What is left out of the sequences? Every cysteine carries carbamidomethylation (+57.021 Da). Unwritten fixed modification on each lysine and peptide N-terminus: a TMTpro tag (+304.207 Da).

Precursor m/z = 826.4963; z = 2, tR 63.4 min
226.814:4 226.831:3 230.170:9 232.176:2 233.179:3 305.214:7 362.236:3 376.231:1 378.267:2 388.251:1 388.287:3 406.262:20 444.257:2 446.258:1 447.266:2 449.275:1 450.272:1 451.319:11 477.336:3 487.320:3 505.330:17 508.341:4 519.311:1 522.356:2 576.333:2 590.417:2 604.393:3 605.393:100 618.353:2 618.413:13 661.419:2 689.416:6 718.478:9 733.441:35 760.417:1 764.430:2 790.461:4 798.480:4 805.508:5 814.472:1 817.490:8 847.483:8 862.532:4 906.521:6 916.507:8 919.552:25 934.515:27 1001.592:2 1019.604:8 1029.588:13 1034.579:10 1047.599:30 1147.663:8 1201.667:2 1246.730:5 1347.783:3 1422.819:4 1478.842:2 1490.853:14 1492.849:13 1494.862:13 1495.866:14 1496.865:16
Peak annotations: y1 +K at 451.319, y2 +G at 508.341, y3 +P at 605.393, y4 +L at 718.478, y5 +S at 805.508, y6 +G at 862.532, y7 +G at 919.552, y8 +D at 1034.579, y9 +L at 1147.663, y10 +V at 1246.730, b1 +T at 406.262, b2 +V at 505.330, b3 +L at 618.413, b4 +D at 733.441, b5 +G at 790.461, b6 +G at 847.483, b7 +S at 934.515, b8 +L at 1047.599, b10 +PG at 1201.667, b2-H2O at 487.320, b7-H2O at 916.507, b8-H2O at 1029.588, a1 at 378.267, a2 at 477.336, a3 at 590.417, a7 at 906.521, a8 at 1019.604, precursor-H2O(2+) at 817.490, tag ion at 305.214
Shortlist:
* TVLDGGSLPGK: firm
Mods: only the fixed ones | Elemental formula: C61[13C]14H128N14[15N]4O22 | Calculated mass: 1650.9802 Da | Share of listed intensity explained: 74% | Cleavages seen: 10 of 10 | Neutral mass: 1650.978 Da | Stretches of unproven order: none

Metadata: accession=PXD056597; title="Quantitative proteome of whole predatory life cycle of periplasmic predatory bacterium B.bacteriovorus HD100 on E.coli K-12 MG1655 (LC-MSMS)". In terms of species, the sample is from Bdellovibrio bacteriovorus HD100. Conditions of this sample: strain: HD100 and K-12 MG1655; material: cell pellet; genotype: wild type; medium: Ca/HEPES buffer. The enzyme used for digestion was trypsin. The mass spectrometer used for acquisition was Orbitrap Fusion Lumos.